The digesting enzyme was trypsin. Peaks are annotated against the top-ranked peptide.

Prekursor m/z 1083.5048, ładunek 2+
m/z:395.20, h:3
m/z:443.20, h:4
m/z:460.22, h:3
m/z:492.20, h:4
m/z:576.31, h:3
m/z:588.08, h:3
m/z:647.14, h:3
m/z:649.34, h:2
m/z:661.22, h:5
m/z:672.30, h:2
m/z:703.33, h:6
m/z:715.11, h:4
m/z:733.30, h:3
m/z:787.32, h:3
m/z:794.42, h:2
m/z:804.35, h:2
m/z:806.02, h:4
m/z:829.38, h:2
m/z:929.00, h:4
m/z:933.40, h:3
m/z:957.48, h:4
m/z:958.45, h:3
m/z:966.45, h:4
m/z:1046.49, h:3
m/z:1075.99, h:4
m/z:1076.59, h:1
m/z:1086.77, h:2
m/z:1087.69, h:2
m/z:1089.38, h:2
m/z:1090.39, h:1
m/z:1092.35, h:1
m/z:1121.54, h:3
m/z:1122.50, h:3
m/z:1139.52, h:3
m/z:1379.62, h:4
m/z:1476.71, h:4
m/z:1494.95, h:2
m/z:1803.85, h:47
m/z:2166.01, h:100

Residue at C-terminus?
Lysine [K].

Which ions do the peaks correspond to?
precursor at 2166.01 | y16 at 1803.85 | y13 at 1476.71 | y9 at 957.48 | y18++ at 966.45 | b5 at 460.22 | y6 at 576.31 | b10 at 1046.49 | b9 at 933.40 | y8 at 794.42 | b8 at 804.35 | b7-H2O at 672.30

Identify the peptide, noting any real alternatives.
- SFGAPTENELYYFASVDGAK (confidence 99%)

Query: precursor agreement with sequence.
Using the theoretical m/z of 1083.5049, one obtains an error of -0.1 ppm.

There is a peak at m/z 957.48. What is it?
That's y9 at m/z 957.48, in other words the last 9 residues (YFASVDGAK), charge 1+.

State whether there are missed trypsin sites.
The peptide contains none.

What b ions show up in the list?
b5, b8, b9 and b10.